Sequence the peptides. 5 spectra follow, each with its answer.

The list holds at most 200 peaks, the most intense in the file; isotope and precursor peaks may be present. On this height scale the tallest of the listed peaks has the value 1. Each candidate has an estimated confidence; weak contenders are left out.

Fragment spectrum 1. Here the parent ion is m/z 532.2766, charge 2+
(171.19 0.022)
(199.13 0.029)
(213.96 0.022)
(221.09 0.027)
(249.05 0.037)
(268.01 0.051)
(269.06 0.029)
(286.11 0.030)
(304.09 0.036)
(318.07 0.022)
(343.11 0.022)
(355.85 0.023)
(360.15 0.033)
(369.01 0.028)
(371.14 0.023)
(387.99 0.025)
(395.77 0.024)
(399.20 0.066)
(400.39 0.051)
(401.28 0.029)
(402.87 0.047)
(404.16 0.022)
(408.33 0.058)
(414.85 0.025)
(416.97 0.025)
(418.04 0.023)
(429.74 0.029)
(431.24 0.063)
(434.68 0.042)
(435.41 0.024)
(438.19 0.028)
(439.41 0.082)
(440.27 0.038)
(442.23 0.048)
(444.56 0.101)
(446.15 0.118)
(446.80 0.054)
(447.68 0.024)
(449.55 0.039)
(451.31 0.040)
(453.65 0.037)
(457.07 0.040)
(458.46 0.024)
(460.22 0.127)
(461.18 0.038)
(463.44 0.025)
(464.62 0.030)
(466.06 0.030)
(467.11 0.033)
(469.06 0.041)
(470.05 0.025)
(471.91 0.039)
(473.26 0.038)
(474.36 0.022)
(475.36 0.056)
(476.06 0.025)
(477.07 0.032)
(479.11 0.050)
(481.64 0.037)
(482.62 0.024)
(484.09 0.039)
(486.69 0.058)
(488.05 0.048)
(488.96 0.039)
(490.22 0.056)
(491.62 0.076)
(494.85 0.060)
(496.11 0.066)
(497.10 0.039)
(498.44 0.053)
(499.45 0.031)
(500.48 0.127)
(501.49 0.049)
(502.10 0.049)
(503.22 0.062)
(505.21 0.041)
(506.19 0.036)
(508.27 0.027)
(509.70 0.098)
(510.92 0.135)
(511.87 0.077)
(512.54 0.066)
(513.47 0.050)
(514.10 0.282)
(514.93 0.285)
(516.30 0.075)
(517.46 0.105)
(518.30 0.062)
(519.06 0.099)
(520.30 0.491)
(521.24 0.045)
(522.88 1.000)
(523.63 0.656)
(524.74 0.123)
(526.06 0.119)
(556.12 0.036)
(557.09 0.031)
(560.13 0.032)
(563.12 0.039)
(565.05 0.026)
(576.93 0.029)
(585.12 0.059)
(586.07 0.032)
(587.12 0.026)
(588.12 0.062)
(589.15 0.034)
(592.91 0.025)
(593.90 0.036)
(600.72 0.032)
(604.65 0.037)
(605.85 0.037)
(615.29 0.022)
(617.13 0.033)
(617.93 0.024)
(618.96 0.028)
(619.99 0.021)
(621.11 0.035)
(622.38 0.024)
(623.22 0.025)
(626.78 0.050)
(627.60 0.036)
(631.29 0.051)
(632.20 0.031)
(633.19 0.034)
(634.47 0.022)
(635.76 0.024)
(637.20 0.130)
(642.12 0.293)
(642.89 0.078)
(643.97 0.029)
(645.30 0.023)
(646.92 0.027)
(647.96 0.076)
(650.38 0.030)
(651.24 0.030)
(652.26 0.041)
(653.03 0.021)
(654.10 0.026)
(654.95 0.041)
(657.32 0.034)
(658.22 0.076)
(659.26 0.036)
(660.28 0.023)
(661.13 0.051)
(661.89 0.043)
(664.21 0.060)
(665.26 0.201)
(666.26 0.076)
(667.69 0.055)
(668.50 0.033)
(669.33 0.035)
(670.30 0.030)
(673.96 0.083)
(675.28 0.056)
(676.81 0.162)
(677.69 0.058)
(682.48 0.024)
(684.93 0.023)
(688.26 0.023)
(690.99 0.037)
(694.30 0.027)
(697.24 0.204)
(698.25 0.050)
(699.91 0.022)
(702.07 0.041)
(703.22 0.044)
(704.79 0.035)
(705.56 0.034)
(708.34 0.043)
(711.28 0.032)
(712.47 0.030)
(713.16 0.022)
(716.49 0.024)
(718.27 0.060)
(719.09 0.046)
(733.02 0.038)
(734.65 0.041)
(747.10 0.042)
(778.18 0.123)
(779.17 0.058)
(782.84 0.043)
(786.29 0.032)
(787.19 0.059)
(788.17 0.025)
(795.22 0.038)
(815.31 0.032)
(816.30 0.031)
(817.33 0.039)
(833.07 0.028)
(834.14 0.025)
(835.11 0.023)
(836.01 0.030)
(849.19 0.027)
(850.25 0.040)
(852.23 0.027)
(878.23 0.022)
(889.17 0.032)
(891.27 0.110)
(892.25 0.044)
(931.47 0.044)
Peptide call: ATLLDM[Oxidation]VER
Estimated probability: 95%
Error: +0.7 ppm; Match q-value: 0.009; Residues the ladder does not order: A1-T2, E8-R9
Fragment assignments: 304.09 -> y2 | 446.15 -> y7++ | 514.10 -> b5 | 522.88 -> prec-H2O++ | 661.13 -> b6 | 665.26 -> y5 | 666.26 -> y5 isotope | 778.18 -> y6 | 779.17 -> y6 isotope | 891.27 -> y7 | 892.25 -> y7 isotope

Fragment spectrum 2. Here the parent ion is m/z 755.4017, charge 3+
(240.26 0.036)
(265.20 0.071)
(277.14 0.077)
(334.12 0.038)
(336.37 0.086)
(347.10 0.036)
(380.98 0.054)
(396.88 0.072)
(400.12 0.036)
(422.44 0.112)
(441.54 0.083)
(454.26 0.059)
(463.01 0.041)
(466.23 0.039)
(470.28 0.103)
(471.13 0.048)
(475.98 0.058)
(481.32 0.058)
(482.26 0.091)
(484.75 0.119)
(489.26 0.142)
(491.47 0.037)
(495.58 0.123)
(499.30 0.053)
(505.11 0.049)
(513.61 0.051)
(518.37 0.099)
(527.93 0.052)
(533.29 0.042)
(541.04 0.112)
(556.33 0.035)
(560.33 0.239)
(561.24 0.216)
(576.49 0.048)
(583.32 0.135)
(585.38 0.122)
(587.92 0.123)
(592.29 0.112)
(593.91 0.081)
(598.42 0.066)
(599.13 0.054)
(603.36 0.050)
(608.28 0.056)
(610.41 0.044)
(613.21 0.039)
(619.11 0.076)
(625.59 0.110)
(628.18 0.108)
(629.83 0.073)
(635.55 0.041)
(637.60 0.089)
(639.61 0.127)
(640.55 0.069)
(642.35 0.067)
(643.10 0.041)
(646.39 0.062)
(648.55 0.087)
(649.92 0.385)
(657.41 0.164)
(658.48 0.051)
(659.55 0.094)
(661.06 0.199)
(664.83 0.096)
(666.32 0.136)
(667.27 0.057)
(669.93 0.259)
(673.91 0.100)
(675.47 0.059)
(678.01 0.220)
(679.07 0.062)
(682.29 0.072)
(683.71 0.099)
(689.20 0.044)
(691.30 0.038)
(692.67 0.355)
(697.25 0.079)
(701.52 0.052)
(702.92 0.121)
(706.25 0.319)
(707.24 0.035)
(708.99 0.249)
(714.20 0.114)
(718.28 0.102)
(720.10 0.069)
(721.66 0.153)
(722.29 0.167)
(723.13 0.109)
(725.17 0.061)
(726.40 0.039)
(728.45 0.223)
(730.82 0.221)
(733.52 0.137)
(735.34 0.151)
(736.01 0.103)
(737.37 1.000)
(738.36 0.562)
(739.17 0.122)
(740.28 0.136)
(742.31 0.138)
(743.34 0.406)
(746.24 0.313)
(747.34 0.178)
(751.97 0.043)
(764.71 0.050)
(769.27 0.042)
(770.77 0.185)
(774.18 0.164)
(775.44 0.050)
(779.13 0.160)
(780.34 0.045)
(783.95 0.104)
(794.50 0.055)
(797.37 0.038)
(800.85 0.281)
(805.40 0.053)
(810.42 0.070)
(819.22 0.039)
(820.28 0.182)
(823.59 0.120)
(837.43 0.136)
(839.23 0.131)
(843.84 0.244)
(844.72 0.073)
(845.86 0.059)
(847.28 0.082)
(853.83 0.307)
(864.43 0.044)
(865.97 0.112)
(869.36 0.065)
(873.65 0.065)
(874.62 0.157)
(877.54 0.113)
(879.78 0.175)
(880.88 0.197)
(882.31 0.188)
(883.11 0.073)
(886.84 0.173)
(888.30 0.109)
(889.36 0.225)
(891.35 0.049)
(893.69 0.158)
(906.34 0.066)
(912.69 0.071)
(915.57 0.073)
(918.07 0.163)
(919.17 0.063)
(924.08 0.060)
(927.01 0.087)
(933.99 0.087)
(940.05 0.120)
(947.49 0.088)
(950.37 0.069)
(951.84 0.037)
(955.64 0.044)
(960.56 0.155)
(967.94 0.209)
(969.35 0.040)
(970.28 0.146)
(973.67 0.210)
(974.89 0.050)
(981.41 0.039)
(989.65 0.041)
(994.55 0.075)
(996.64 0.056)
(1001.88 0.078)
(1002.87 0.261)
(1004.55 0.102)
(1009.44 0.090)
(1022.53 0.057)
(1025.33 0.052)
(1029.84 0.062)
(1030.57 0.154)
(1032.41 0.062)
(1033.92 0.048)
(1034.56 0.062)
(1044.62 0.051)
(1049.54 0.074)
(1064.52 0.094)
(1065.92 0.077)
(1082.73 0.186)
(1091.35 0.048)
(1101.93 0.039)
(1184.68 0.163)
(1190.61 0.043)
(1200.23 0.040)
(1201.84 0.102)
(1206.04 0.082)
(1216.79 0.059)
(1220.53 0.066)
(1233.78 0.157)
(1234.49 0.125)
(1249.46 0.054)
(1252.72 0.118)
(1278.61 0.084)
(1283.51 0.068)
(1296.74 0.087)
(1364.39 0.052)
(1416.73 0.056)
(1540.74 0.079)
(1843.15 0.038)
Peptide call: TGNLLQVEINTISSSFAGLGSR
Estimated probability: 90%
Error: +1.1 ppm; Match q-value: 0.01; Residues the ladder does not order: T1-N3, Q6-S13, S15-F16, G18-L19, G20-R22
Fragment assignments: 481.32 -> b5-H2O | 482.26 -> b5-NH3 | 484.75 -> y10++ or b9++ | 489.26 -> y5 | 499.30 -> b5 | 560.33 -> y6 | 592.29 -> b11++ or y12++ | 692.67 -> b13++ | 736.01 -> b14++ | 794.50 -> y8 | 837.43 -> b8-H2O | 940.05 -> y18++ | 973.67 -> b19++ | 996.64 -> y19++ | 1064.52 -> b10-H2O or y11-NH3 | 1296.74 -> b12 or y13

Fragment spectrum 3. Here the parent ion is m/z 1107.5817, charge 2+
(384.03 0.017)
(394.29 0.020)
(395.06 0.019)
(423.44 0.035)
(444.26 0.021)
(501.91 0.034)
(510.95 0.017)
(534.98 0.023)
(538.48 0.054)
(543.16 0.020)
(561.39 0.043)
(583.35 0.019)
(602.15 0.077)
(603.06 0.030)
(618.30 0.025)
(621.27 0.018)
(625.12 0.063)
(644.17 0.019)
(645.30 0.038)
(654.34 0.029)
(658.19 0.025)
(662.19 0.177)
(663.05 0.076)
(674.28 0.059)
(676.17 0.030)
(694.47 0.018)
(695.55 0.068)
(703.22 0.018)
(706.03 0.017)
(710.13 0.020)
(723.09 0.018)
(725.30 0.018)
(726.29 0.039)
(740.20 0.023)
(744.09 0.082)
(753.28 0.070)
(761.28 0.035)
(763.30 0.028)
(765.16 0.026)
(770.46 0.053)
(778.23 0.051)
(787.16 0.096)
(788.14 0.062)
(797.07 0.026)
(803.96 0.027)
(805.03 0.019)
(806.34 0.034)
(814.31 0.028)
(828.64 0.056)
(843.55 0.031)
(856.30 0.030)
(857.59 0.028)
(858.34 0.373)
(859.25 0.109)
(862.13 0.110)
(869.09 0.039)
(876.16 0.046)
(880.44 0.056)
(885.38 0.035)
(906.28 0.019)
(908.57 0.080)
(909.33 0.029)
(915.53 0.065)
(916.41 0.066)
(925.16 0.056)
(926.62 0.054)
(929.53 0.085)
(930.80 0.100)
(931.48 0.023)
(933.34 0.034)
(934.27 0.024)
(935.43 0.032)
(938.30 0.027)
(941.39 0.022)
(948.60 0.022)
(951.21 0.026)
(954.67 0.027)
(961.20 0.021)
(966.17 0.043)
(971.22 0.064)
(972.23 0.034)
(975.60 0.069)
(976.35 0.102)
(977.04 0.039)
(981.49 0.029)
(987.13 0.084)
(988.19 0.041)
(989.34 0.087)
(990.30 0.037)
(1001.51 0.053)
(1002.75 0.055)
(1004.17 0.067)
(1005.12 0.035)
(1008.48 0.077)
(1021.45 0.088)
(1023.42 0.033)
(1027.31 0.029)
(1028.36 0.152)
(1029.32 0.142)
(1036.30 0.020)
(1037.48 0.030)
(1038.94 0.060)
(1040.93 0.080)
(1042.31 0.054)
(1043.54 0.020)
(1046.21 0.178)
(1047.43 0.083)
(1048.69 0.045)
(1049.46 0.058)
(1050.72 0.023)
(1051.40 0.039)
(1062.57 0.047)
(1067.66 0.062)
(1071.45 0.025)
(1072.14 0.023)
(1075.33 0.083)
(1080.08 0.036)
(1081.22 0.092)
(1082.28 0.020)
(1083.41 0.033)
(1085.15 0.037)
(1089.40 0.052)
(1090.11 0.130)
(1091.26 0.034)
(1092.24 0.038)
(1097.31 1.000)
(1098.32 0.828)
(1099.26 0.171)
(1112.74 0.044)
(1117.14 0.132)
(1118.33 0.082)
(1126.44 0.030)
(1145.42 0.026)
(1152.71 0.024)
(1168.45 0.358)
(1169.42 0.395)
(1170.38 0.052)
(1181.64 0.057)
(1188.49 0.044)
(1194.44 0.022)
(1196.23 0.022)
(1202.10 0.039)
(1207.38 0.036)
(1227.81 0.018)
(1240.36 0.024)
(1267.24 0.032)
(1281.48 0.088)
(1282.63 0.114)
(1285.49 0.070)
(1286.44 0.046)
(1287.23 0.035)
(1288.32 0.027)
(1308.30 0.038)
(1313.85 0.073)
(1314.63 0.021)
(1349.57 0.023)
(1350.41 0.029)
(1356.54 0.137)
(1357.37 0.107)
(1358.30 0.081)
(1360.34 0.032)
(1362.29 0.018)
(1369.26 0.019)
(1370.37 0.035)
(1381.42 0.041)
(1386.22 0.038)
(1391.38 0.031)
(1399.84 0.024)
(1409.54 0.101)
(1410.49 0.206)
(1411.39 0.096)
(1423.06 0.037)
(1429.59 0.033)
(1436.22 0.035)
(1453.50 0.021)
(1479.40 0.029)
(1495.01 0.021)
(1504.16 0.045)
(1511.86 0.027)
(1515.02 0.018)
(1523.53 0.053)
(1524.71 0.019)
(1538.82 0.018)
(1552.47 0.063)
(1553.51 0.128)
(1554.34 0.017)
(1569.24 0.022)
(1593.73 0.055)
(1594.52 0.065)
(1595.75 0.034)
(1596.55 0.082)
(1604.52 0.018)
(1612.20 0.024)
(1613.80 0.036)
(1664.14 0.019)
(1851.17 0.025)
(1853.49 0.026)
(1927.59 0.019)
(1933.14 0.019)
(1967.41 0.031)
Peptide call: EDFTQAIQLAPAAPVPYLNR
Estimated probability: 90%
Error: +0.4 ppm; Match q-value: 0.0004; Residues the ladder does not order: E1-Q5, A6-I7, P11-A12, P16-R20
Fragment assignments: 662.19 -> y5 | 663.05 -> y5 isotope | 744.09 -> y6-NH3 | 761.28 -> y6 | 787.16 -> b7-H2O | 858.34 -> y7 | 859.25 -> y7 isotope | 929.53 -> y8 | 933.34 -> b8 | 934.27 -> b8 isotope | 976.35 -> y18-H2O++ | 1028.36 -> b9-H2O | 1046.21 -> b9 | 1097.31 -> y10 | 1117.14 -> b10 | 1118.33 -> b10 isotope | 1168.45 -> y11 | 1281.48 -> y12 | 1285.49 -> b12 | 1286.44 -> b12 isotope | 1356.54 -> b13 | 1357.37 -> b13 isotope | 1409.54 -> y13 | 1453.50 -> b14 | 1552.47 -> b15 | 1593.73 -> y15

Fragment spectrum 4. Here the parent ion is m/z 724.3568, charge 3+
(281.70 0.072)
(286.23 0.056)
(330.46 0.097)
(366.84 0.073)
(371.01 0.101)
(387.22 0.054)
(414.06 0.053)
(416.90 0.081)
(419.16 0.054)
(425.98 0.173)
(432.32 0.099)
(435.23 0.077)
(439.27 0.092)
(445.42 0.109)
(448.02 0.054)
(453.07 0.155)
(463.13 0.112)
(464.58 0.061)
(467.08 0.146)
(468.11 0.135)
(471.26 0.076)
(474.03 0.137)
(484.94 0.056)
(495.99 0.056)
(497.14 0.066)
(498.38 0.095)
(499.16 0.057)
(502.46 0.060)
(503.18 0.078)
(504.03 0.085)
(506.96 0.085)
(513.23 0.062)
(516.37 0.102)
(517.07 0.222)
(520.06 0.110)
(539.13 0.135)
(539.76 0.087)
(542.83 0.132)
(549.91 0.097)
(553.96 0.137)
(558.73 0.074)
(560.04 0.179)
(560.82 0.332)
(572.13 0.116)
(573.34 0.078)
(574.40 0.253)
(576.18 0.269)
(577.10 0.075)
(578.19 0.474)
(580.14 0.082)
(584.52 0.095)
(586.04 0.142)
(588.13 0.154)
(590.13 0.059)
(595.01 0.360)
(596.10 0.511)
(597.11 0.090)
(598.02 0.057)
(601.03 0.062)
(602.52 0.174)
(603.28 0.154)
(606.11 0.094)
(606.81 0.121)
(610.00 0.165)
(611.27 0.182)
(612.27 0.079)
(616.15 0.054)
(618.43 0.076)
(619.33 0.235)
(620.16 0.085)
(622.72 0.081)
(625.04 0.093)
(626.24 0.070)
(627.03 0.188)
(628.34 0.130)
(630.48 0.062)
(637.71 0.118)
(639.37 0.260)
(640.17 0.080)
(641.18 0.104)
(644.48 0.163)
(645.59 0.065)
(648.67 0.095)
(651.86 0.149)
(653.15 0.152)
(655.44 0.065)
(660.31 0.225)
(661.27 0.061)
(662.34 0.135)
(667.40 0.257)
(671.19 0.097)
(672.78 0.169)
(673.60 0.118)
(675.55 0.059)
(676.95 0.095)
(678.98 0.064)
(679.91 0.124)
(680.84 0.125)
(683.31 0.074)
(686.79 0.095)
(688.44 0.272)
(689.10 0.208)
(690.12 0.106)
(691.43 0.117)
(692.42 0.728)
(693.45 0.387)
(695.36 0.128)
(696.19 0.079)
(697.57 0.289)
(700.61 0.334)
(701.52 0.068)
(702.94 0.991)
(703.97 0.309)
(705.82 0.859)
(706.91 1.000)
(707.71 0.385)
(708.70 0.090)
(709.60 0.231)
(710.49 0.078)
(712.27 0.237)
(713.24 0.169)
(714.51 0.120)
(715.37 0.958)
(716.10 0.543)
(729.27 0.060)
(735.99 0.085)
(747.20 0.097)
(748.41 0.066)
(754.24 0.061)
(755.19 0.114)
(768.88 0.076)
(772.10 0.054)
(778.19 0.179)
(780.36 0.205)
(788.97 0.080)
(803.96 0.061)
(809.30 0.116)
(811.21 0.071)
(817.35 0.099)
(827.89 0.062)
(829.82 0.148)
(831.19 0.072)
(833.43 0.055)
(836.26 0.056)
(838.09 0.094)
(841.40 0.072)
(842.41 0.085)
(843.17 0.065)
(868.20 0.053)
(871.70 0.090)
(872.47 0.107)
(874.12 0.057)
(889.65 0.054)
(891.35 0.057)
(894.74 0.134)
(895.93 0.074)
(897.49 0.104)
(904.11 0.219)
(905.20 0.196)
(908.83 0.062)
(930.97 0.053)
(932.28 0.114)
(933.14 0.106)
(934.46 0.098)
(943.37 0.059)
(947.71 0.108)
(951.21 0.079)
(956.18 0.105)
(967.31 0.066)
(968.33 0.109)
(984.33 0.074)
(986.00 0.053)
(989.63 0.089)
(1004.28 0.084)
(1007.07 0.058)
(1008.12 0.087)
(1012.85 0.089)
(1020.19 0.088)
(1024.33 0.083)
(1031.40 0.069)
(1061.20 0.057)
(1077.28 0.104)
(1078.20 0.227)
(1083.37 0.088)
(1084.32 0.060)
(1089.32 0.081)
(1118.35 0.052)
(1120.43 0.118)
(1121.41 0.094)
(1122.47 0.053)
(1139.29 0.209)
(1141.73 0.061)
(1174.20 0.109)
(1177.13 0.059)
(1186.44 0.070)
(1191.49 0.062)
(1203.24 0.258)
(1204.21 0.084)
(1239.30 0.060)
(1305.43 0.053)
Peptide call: LGGHFVQGHVDGTGTIVSM[Oxidation]DK
Estimated probability: 95%
Error: +0.4 ppm; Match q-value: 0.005; Residues the ladder does not order: L1-H4, F5-V6, Q7-G8, H9-V10, G12-G14, T15-I16, V17-K21
Fragment assignments: 517.07 -> b10++ | 574.40 -> b11++ | 595.01 -> y5 | 611.27 -> b6 | 612.27 -> b6 isotope | 688.44 -> y13++ | 788.97 -> b16++ | 809.30 -> y7 | 904.11 -> y17++

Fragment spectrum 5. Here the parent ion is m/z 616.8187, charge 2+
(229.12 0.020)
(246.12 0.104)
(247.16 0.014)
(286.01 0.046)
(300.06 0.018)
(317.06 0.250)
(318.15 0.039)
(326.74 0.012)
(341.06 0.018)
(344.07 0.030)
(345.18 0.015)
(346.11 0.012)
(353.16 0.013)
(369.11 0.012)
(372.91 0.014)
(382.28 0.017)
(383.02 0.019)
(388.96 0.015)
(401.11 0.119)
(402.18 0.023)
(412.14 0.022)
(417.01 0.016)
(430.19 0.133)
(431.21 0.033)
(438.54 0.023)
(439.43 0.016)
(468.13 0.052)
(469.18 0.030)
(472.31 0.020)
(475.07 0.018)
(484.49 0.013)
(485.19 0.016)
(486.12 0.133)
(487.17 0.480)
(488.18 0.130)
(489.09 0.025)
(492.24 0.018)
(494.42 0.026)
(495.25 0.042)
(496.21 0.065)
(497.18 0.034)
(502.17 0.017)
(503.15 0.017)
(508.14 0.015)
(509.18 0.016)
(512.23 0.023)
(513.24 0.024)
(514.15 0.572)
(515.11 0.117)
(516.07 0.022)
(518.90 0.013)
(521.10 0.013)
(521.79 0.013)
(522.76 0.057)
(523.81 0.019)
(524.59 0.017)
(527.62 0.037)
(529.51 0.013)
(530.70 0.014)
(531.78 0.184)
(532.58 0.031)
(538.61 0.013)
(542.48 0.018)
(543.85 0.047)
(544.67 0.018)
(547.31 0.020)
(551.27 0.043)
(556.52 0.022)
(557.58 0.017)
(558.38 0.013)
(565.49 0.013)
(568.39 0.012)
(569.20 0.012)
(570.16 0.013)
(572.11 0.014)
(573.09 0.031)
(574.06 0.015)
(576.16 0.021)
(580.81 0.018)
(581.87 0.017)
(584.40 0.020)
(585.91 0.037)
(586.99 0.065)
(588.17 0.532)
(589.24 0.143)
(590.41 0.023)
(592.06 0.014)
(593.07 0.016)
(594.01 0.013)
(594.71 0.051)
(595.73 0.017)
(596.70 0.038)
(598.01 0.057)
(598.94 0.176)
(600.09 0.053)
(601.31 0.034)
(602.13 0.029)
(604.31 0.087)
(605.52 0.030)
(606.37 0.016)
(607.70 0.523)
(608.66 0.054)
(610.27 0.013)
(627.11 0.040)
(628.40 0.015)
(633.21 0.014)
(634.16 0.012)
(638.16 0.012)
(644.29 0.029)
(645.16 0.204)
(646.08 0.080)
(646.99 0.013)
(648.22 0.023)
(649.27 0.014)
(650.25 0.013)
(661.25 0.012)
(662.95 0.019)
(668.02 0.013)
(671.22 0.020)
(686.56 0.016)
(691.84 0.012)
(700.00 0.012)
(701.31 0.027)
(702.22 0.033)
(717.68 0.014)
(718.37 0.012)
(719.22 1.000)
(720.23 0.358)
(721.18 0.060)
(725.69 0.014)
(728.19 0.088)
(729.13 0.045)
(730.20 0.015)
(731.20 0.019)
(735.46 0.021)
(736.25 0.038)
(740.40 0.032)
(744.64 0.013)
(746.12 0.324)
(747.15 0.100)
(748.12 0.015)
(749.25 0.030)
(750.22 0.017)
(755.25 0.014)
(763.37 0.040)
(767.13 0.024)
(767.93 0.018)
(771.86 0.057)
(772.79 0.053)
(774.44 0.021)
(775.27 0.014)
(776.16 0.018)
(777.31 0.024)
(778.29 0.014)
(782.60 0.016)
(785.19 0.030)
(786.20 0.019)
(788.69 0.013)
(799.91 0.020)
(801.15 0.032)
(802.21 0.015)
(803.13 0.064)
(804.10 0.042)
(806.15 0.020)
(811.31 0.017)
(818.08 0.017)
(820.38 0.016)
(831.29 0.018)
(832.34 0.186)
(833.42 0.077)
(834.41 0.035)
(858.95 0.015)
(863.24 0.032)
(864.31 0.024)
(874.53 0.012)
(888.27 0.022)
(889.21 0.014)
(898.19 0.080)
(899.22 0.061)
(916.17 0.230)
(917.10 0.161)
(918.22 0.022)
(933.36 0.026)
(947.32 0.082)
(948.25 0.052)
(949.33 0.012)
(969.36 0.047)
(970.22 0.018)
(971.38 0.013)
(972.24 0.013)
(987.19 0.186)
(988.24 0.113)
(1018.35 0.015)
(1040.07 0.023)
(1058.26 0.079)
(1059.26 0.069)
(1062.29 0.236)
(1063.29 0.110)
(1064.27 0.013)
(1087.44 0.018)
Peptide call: GIDDIMTGLAAR
Estimated probability: 99%
Error: -0.2 ppm; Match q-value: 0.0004; Residues the ladder does not order: G1-I2, A11-R12
Fragment assignments: 246.12 -> y2 | 286.01 -> b3 | 317.06 -> y3 | 401.11 -> b4 | 402.18 -> b4 isotope | 412.14 -> y4-H2O | 430.19 -> y4 | 431.21 -> y4 isotope | 486.12 -> a5 | 487.17 -> y5 | 488.18 -> y5 isotope | 496.21 -> b5-H2O | 514.15 -> b5 | 515.11 -> b5 isotope | 531.78 -> y10++ | 588.17 -> y6 | 589.24 -> y6 isotope | 607.70 -> prec-H2O++ | 627.11 -> b6-H2O | 645.16 -> b6 | 646.08 -> b6 isotope | 701.31 -> y7-H2O | 702.22 -> y7-NH3 | 719.22 -> y7 | 720.23 -> y7 isotope | 728.19 -> b7-H2O | 729.13 -> b7-H2O isotope | 746.12 -> b7 | 747.15 -> b7 isotope | 785.19 -> b8-H2O | 786.20 -> b8-H2O isotope | 832.34 -> y8 | 833.42 -> y8 isotope | 947.32 -> y9 | 948.25 -> y9 isotope | 969.36 -> b10-H2O | 970.22 -> b10-H2O isotope | 1062.29 -> y10 | 1063.29 -> y10 isotope

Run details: Organism of origin: Ceratopteris richardii. Proteins were cut into peptides with trypsin. The spectra were recorded on Orbitrap Fusion. Expect fragment mass errors of up to 0.5 m/z.